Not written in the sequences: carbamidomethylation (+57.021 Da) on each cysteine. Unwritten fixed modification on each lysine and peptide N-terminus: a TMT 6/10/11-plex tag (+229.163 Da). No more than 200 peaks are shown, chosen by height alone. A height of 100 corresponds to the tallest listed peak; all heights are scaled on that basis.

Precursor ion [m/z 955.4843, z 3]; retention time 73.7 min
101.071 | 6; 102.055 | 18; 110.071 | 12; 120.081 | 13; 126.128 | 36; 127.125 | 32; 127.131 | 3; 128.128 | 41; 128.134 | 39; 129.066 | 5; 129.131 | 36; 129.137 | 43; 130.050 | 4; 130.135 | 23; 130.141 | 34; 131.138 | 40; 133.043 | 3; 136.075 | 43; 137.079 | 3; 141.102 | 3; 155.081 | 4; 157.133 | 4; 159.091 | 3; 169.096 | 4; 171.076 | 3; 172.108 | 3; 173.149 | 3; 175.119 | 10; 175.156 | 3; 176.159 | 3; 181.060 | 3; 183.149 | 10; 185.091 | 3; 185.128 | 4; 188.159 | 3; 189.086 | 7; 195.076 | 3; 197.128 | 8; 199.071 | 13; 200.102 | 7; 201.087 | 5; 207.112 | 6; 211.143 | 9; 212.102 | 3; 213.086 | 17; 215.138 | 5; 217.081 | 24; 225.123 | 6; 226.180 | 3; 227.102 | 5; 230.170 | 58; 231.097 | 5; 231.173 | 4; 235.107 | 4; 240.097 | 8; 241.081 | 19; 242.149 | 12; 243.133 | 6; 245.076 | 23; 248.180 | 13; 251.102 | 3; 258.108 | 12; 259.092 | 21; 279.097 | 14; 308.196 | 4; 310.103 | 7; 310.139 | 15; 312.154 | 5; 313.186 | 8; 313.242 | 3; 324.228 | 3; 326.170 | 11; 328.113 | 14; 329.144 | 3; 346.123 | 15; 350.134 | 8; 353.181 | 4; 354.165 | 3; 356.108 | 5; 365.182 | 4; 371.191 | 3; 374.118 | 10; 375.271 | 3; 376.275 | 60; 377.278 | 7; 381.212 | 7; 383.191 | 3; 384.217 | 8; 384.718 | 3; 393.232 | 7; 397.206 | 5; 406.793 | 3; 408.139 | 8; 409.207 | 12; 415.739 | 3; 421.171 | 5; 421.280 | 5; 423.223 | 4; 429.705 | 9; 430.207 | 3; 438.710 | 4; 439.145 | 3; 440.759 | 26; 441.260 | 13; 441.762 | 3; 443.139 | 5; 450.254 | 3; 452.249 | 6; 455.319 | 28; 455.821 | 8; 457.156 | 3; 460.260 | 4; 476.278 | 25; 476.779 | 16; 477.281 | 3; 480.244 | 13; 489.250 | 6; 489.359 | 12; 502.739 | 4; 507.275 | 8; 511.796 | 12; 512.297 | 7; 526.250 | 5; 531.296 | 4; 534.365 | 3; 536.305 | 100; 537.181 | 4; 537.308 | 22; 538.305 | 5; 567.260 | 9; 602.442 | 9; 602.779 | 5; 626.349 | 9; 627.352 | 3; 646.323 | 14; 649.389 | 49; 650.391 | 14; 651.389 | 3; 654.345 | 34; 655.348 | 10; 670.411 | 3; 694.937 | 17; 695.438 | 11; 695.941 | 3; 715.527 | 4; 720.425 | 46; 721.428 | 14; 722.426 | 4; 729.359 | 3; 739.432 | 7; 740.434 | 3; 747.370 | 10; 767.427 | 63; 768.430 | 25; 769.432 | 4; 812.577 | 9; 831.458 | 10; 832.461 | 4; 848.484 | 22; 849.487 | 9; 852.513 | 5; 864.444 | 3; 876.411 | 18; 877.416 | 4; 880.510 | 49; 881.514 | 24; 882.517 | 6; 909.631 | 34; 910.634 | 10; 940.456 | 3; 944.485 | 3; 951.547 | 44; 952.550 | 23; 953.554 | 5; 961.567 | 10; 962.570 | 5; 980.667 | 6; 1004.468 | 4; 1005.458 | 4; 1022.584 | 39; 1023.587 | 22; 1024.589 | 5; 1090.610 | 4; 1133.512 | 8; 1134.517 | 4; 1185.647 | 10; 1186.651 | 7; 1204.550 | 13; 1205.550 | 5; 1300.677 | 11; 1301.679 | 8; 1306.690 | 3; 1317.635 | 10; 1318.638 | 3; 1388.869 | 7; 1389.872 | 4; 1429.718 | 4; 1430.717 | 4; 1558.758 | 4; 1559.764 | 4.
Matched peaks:
- 536.31: y2
- 767.43: b5
- 376.28: y1
- 230.17: whole tag
- 649.39: y3
- 880.51: b6
- 720.43: y4
- 951.55: b7
- 136.08: Imm-Y
- 129.14: reporter ion
- 128.13: reporter ion
- 131.14: reporter ion
- 128.13: reporter ion
- 1022.58: b8
- 126.13: reporter ion
- 129.13: reporter ion
- 130.14: reporter ion
- 654.35: b4
- 127.13: reporter ion
- 768.43: b5+i
- 881.51: b6+i
- 217.08: internal ES
- 245.08: internal DE
- 130.14: reporter ion
- 952.55: b7+i
- 1023.59: b8+i
- 537.31: y2+i
- 848.48: y5
- 259.09: internal EE
- 241.08: internal EE-H2O
- 102.06: Imm-E
- 346.12: internal EES
- 650.39: y3+i
- 721.43: y4+i
- 328.11: internal EES-H2O
- 279.10: internal YD
- 120.08: Imm-F
- 199.07: internal ES-H2O
- 242.15: internal LQ
- 1300.68: b10
- 374.12: internal DEE
- 961.57: y6
- 1185.65: b9
- 655.35: b4+i
- 831.46: y5-NH3
- 626.35: a4
- 849.49: y5+i
- 408.14: internal YDE
- 313.19: internal LQA
- 507.28: b3
- 1301.68: b10+i
- 350.13: internal AYD
- 377.28: y1+i
- 393.23: b1
- 739.43: a5
- 200.10: internal QA
- 1186.65: b9+i
- 189.09: internal ES-CO
- 101.07: Imm-Q
- 207.11: internal AY-CO
- 882.52: b6+2i
- 243.13: internal EL
- 225.12: internal EL-H2O
- 231.10: internal EE-CO
- 356.11: internal DEE-H2O
- 1024.59: b8+2i
- 953.55: b7+2i
- 421.17: internal AAYD
- 852.51: a6
- 962.57: y6+i
- 215.14: internal EL-CO
- 769.43: b5+2i
- 722.43: y4+2i
- 185.13: internal LA
- 231.17: whole tag+i
- 157.13: internal LA-CO
- 1430.72: b11+i
- 1559.76: b12+i
- 1090.61: y7
- 1558.76: b12
- 1429.72: b11
- 537.18: internal YDEE
- 832.46: y5-NH3+i
- 235.11: internal AY
- 353.18: internal ELQ-H2O
- 127.13: reporter ion
- 137.08: Imm-Y+i
- 450.25: b2
- 251.10: internal YD-CO
- 172.11: internal QA-CO
- 133.04: Imm-C(cam)
- 627.35: a4+i
- 371.19: internal ELQ
- 1306.69: y9
- 740.43: a5+i
- 651.39: y3+2i
Possible peptides:
* YGGFLLAAYDEESEELQAICK: 99%
Modified residues: only the fixed ones
Theoretical neutral mass: 2863.4356 Da
Precursor mass error: -1.6 ppm
Bond coverage: 19 of 20
Protein match: DNA ligase 1 (Lig1, P37913)
Position in protein: 773-793
Species: Mus musculus
Observed mass: 2863.431 Da

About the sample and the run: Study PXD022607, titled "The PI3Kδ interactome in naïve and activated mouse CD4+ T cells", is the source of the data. The sample was sourced from Mus musculus. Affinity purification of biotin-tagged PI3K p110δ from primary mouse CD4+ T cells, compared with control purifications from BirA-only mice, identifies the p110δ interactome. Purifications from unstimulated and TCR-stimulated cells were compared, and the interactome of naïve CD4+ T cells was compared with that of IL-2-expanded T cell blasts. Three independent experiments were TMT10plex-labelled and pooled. Recorded for this sample: material: CD4+ T cell blasts; extract: streptavidin affinity purification; mixed: p110δ-AviTag vs control pull-down, unstimulated vs TCR-stimulated. The digest was prepared with trypsin. Mass spectrometer Q Exactive Plus, fragmentation HCD.